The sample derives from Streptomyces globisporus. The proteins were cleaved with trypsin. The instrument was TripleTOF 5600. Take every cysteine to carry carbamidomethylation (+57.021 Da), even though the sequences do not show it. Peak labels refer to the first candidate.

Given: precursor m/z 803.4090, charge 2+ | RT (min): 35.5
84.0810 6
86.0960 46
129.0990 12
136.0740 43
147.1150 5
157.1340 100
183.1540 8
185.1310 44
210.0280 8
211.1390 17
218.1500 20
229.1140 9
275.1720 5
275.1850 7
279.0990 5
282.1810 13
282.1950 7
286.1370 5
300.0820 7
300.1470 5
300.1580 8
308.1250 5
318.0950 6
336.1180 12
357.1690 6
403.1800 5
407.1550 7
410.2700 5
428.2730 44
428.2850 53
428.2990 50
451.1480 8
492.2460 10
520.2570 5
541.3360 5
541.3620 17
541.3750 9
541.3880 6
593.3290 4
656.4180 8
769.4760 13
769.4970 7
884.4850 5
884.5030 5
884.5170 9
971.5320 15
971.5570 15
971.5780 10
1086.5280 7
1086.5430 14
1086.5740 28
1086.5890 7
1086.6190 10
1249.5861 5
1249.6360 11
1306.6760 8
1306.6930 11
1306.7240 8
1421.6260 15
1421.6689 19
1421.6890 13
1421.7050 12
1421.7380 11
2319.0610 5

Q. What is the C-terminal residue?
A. Lysine (K).

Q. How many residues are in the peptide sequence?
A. Residues: 15.

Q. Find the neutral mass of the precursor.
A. The calculation (m/z − 1.00728) × 2 returns 1604.803 Da.

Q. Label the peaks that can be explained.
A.
157.1340 a2
428.2850 y4
86.0960 L/I immonium
185.1310 b2
136.0740 Y immonium
1086.5740 y10
218.1500 y2
971.5320 y9
1421.6890 y13
769.4760 y7
282.1810 PLA internal
336.1180 DGY internal
1249.6360 y11
541.3750 y5
1306.6760 y12
451.1480 DGYD internal
300.1580 b3
300.0820 DSD-H2O internal
318.0950 DSD internal
84.0810 K-NH3 immonium
279.0990 YD internal
147.1150 y1
884.5030 y8

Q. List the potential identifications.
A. AIDGYDSDLDLPLAK, probability 99%

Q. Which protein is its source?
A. VCBS repeat-containing protein (SGL43_01543, A0ABN8V0A0), residues 297 to 311.

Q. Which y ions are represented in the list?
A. y1, y2, y4, y5, y7, y8, y9, y10, y11, y12 and y13.

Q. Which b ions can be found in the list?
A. b2 and b3.